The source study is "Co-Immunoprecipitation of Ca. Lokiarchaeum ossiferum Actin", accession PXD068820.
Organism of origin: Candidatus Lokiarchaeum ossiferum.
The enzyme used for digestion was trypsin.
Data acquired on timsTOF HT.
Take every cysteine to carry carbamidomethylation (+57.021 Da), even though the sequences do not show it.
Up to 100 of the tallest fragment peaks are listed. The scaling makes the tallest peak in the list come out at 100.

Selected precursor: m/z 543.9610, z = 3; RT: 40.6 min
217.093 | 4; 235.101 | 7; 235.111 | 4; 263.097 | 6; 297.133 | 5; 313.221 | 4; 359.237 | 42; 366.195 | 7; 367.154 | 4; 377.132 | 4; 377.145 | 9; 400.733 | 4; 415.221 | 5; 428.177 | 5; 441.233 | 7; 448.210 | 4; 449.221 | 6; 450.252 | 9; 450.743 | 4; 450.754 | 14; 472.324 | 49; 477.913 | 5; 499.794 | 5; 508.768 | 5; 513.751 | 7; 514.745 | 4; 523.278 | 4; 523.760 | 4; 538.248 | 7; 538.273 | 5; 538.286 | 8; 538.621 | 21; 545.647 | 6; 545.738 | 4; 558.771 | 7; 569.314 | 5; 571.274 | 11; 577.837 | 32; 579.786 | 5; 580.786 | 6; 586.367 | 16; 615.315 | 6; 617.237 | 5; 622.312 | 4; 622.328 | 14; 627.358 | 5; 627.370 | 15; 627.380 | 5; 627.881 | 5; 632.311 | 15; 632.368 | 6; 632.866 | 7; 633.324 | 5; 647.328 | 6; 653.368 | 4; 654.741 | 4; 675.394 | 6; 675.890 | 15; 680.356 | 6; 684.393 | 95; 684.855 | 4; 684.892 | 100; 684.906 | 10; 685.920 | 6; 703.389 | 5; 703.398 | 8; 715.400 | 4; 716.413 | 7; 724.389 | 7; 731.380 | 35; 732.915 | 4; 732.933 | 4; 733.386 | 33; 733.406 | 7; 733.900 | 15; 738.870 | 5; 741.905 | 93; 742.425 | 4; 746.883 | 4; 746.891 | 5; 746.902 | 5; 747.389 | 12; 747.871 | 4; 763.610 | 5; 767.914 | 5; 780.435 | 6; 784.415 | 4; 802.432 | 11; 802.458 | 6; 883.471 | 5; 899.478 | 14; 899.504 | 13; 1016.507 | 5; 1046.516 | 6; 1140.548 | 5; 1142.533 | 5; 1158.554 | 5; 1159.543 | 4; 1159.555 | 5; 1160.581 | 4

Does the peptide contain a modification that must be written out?
No, none.

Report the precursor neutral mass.
1628.861 Da, i.e. (m/z − 1.00728) × 3.

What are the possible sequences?
FDNVRVPSENILAR - very strong, 99%

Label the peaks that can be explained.
235.111  a2
359.237  y3
366.195  b6++
377.145  b3
428.177  PSEN internal
450.252  y8++
472.324  y4
513.751  b9-H2O++
538.286  precursor-NH3+++
569.314  y10-NH3++
571.274  b10-NH3++
577.837  y10++
579.786  b10++
586.367  y5
627.370  y11++
632.311  b5
675.394  y12-H2O++
684.393  y12++
684.892  y12++ isotope
703.389  a6
715.400  y6
731.380  b6
733.386  y13-NH3++
741.905  y13++
802.432  y7
899.504  y8
1140.548  b10-H2O
1158.554  b10
1159.555  b10 isotope

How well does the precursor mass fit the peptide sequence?
The mass error is -1.4 ppm, as the calculated m/z is 543.9618.

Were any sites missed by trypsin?
Missed cleavages: 1; C-terminal to R5.

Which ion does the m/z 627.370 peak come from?
mz=627.370; ion=y11++; description=the last 11 residues (VRVPSENILAR), charge 2+

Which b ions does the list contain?
b3, b5, b6 and b10.